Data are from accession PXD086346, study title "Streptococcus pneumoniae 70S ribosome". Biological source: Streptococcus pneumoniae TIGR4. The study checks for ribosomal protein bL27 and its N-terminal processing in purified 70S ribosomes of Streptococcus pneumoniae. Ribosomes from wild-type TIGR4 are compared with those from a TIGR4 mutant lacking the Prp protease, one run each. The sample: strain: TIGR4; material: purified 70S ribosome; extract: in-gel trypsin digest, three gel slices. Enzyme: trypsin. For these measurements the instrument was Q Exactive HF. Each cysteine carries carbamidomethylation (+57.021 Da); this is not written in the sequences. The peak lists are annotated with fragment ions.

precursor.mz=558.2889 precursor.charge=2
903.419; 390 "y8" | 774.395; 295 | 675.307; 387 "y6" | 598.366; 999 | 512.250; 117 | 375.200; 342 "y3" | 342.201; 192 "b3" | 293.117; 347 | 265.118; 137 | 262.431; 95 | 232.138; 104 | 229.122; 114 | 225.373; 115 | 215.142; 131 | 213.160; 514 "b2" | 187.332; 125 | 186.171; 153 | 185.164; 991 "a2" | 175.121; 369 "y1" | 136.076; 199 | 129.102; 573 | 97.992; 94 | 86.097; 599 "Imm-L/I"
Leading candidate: VLEVNADAER
Certainty: high
Modified residues: none; Elemental formula: C46H78N14O18; Precursor mass error: +1.2 ppm; Backbone bonds with an ion: 5 of 9; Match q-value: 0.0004; From protein: Small ribosomal subunit protein bS1 (rpsA, Q8CWR9); Location: 333-342; Taxon: Streptococcus pneumoniae; Precursor neutral mass: 1114.563 Da